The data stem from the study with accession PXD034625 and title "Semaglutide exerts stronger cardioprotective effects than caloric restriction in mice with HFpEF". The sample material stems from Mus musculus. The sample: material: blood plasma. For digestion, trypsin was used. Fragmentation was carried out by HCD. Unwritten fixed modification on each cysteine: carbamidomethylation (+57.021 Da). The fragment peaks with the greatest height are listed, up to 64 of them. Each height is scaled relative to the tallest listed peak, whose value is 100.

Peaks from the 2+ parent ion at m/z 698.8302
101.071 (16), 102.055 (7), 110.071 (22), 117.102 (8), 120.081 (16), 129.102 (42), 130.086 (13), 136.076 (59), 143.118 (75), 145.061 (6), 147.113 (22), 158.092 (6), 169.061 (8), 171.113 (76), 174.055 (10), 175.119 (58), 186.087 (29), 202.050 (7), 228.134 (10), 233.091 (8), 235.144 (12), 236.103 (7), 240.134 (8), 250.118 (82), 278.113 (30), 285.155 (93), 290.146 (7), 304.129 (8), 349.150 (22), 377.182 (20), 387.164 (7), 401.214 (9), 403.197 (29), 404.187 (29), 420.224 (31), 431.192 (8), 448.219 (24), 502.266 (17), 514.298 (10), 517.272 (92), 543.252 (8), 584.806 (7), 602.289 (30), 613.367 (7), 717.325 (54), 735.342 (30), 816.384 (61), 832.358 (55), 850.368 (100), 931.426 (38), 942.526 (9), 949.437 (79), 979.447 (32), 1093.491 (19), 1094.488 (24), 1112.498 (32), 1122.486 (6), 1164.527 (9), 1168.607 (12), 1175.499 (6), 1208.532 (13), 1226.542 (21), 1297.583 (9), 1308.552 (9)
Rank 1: VANYVDW(diox)INDR (90%)
Modified residues: dioxidation on W7
Chemical formula: C61H89N17O21
Backbone bonds with an ion: 10 of 10
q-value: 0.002
Species: Mus musculus
Neutral mass: 1395.646 Da
Stretches of unproven order: none
Peak labels:
| m/z | ion |
|---|---|
| 136.08 | Imm-Y |
| 143.12 | a2 |
| 158.09 | y1-NH3 |
| 171.11 | b2 |
| 175.12 | y1 |
| 186.09 | internal AN |
| 228.13 | internal IN |
| 250.12 | internal NY-CO |
| 278.11 | internal NY |
| 285.16 | b3 |
| 290.15 | y2 |
| 349.15 | internal ANY |
| 377.18 | internal NYV |
| 387.16 | y3-NH3 |
| 404.19 | y3 |
| 420.22 | a4 |
| 431.19 | b4-NH3 |
| 448.22 | b4 |
| 517.27 | y4 |
| 717.33 | y5-H2O |
| 735.34 | y5 |
| 832.36 | y6-H2O |
| 850.37 | y6 |
| 931.43 | y7-H2O |
| 949.44 | y7 |
| 1094.49 | y8-H2O |
| 1112.50 | y8 |
| 1208.53 | y9-H2O |
| 1226.54 | y9 |
| 1297.58 | y10 |